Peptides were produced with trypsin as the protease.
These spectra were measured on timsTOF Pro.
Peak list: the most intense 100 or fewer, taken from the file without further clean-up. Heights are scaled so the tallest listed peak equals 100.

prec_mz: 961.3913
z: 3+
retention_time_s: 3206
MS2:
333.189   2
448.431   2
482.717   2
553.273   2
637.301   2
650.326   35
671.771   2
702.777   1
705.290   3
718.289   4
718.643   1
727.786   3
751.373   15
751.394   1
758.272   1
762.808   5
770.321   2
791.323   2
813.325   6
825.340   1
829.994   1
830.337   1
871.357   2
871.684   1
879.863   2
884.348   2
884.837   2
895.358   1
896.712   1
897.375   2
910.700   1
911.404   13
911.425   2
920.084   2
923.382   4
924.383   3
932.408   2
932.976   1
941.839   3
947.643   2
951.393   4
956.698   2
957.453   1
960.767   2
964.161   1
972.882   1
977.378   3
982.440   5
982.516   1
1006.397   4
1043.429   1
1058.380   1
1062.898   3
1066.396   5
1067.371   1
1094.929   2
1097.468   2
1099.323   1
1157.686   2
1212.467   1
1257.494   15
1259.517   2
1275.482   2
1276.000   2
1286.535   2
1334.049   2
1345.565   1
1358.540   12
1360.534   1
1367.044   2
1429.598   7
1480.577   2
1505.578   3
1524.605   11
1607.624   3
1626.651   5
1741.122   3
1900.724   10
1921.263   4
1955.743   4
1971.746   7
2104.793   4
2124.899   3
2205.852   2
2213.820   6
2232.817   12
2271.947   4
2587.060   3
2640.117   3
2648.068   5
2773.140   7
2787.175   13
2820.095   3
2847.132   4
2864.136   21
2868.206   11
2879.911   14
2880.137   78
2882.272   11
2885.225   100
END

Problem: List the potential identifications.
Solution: FSDTC[+57.0215]FLDHDSQATC[+57.0215]DAC[+57.0215]TPGYTGR
Conf.: 0.99

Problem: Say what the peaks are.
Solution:
650.326: y6
751.373: y7
1257.494: y11
911.404: y8
2232.817: b19
1358.540: y12
1524.605: b13
1900.724: b16
1429.598: y13
1971.746: b17
813.325: b14++
762.808: b13++
1066.396: b18++
982.440: y9
1626.651: y15-H2O
2648.068: y23
2271.947: y20
1006.397: y18++
718.289: b12-H2O++
1607.624: b14-H2O
977.378: b17-H2O++
2124.899: y19
941.839: b16-H2O++
333.189: y3
871.357: b7
1097.468: y10
1275.482: b22++
884.837: b15-NH3++
553.273: y5
770.321: y14-H2O++
884.348: b15-H2O++
482.717: y9-H2O++
758.272: b6

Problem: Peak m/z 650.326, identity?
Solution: You are looking at y6 at m/z 650.326, which corresponds to the last 6 residues (PGYTGR), charge 1+.